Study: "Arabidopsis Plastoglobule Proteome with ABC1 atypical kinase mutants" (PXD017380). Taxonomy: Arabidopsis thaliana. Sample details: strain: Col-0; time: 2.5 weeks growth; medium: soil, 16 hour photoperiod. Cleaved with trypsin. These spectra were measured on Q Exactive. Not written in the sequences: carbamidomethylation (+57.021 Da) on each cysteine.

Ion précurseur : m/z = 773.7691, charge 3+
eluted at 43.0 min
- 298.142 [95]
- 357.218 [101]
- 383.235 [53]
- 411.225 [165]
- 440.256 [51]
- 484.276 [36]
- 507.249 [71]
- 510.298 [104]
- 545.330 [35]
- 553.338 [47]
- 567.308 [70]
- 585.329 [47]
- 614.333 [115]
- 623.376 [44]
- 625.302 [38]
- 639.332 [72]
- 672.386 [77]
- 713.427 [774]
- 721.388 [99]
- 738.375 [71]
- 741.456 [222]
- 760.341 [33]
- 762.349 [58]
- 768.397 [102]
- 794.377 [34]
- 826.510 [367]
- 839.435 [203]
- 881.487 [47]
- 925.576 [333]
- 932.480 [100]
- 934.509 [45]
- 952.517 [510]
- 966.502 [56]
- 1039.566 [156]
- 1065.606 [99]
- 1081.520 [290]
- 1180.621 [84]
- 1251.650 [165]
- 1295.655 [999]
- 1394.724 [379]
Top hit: TLTSVHEAILDDVVLPAEIVGK [fairly confident]
Mods: none
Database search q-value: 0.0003
Source protein: Small ribosomal subunit protein eS7z (RPS7A, Q9C514)
Residues: 118-139
Taxon: Arabidopsis thaliana
Neutral mass: 2318.285 Da
Peak annotations: y5 at 545.330, y7 at 713.427, y7 2+ at 357.218, y8 at 826.510, y9 at 925.576, b7 at 768.397, b8 at 839.435, b9 at 952.517, b10 at 1065.606, b11 at 1180.621, b12 at 1295.655, b13 at 1394.724, b5-H2O at 484.276, b9-H2O at 934.509, b12-H2O 2+ at 639.332, internal PAE at 298.142, internal LPAE at 411.225, internal PAEIV at 510.298